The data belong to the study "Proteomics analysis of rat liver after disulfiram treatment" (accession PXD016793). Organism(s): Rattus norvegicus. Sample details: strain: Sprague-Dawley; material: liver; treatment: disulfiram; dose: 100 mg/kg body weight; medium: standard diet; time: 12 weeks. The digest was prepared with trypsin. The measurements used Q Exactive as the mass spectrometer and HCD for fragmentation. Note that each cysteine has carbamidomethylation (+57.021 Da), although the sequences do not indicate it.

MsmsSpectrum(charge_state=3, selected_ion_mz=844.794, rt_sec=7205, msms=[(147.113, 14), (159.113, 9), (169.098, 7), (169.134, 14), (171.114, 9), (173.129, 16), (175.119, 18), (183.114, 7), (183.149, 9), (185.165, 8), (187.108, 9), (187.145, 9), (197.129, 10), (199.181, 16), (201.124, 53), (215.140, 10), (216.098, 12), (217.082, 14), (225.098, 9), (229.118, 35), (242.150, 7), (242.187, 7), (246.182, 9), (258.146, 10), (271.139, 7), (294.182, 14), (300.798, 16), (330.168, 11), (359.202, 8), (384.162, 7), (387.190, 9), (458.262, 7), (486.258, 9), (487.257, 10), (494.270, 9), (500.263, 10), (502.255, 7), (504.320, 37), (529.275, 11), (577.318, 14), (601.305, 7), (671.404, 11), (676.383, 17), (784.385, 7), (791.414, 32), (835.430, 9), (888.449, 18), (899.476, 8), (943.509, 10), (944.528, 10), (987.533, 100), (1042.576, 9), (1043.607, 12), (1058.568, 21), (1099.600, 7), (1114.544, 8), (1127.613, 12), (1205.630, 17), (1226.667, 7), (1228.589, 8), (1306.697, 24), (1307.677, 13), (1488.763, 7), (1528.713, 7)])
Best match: VETGVLKPGM[Oxidation]VVTFAPVN[Deamidated]VTTEVK (about even, 55%) / VETGVLKP[Oxidation]GMVVTFAPVN[Deamidated]VTTEVK (about even, 40%)
Precursor neutral mass: 2531.360 Da
Interpreted peaks for the leading candidate:
y1	147.113
int. AP	169.098
int. PV-CO	169.134
int. PV	197.129
a2	201.124
b2	229.118
int. LK	242.187
y2	246.182
int. TGV	258.146
b3	330.168
b4	387.190
y4-H2O	458.262
b5	486.258
y9++	494.270
y5	577.318
int. PGM[Oxidation]VVT	601.305
y6	676.383
y7	791.414
y9	987.533
y10	1058.568
b11	1127.613
y11	1205.630
b12	1226.667
y12	1306.697